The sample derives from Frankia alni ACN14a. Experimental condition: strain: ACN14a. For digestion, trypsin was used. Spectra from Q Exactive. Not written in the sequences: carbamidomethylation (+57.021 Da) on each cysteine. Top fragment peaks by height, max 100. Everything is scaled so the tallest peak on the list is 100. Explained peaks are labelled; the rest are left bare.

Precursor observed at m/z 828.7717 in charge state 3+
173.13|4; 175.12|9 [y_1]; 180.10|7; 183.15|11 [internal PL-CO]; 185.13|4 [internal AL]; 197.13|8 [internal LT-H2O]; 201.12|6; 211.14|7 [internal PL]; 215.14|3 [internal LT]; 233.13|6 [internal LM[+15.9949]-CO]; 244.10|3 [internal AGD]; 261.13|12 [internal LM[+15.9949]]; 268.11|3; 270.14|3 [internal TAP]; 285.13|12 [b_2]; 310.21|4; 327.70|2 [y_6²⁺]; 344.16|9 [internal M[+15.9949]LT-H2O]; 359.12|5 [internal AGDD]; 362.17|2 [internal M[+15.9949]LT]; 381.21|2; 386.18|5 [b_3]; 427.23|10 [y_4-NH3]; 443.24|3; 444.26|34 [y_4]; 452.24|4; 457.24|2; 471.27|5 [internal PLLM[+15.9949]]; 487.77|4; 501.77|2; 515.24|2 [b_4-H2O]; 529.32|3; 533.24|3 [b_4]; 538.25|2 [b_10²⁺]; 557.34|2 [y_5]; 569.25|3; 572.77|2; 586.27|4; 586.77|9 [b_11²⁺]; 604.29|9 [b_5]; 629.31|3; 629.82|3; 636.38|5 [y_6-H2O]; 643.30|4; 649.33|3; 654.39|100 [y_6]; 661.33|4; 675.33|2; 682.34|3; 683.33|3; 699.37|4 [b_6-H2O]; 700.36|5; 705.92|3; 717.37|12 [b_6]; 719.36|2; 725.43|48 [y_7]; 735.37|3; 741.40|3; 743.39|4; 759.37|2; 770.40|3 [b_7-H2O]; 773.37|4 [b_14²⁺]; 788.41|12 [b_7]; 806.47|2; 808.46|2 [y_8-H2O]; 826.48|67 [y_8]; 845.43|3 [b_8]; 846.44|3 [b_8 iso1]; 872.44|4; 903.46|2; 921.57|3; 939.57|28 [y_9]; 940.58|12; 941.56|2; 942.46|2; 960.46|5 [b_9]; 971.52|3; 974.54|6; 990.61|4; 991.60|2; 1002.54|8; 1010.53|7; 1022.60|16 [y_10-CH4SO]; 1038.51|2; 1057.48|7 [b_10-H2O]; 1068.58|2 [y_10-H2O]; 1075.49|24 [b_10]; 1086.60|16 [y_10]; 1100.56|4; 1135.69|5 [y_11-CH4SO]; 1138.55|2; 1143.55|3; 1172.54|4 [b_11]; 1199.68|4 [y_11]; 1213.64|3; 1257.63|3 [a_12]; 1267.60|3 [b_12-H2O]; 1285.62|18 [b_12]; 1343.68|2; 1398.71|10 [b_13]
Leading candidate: FHTFALAGDDPLLM[+15.9949]LTAPIPATR - confident
Modifications: oxidation on M14
Chemical formula: C114H178N28O32S
Intensity explained: 77%
Taxon: Frankia alni
Measured neutral mass: 2483.293 Da
Residues whose order the peaks leave open: F1-H2, P20-T22